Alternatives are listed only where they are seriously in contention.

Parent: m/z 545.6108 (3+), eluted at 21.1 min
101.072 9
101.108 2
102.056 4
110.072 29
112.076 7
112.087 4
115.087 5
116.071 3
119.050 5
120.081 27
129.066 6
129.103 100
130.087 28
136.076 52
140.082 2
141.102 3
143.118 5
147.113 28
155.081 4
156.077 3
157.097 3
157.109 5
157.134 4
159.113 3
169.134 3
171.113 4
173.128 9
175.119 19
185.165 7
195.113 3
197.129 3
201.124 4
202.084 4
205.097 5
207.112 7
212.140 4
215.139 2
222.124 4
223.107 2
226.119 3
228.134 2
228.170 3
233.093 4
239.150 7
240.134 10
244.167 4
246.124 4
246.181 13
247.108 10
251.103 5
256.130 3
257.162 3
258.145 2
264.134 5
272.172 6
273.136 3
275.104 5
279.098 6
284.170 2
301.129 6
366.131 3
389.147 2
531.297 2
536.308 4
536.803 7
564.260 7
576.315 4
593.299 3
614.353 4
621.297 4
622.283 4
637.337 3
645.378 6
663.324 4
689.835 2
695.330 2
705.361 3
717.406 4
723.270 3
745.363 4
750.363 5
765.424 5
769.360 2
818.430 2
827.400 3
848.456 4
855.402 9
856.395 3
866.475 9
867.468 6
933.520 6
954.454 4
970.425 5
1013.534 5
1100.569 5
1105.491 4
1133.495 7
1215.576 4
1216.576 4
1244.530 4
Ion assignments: y1 +K 147.113; y2 +V 246.181; y6 765.424; y7 +T 866.475; y8 +F 1013.534; y9 +S 1100.569; y11++ +YD 689.835; b2 +KQ 257.162; b5 +YDS 622.283; b6 +F 769.360; b11++ 695.330; y1-H2O 129.103; y1-NH3 130.087; y2-H2O 228.170; y7-H2O 848.456; y12-NH3++ 745.363; b2-H2O 239.150; b2-NH3 240.134; b2-H2O++ 120.081; a1 101.108; internal-YDS 366.131; immonium Q 101.072; immonium E 102.056; immonium R-NH3 112.087; immonium Y 136.076
Proposed peptides: {"KQYDSFTYRAEVK": 0.99}
Mods: none; Molecular formula: C74H111N19O23; Theoretical neutral mass: 1633.8100 Da; Precursor mass error: +0.3 ppm; Explained intensity: 48%; From protein: Transmembrane emp24 domain-containing protein 3 (TMED3, Q9Y3Q3); Protein positions: 83-95; Organism: Homo sapiens

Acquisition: Sample source (organism): Homo sapiens. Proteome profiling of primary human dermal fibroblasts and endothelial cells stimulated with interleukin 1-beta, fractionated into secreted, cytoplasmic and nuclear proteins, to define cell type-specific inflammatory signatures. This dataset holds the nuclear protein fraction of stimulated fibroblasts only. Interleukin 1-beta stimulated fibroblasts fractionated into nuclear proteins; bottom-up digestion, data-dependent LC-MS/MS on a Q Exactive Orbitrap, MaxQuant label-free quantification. Conditions of this sample: material: fibroblast cells; treatment: interleukin 1-beta; extract: nuclear protein fraction; method: data-dependent LC-MS/MS, Q Exactive, label-free. Digestion of the proteins employed trypsin. Ion dissociation was performed by HCD.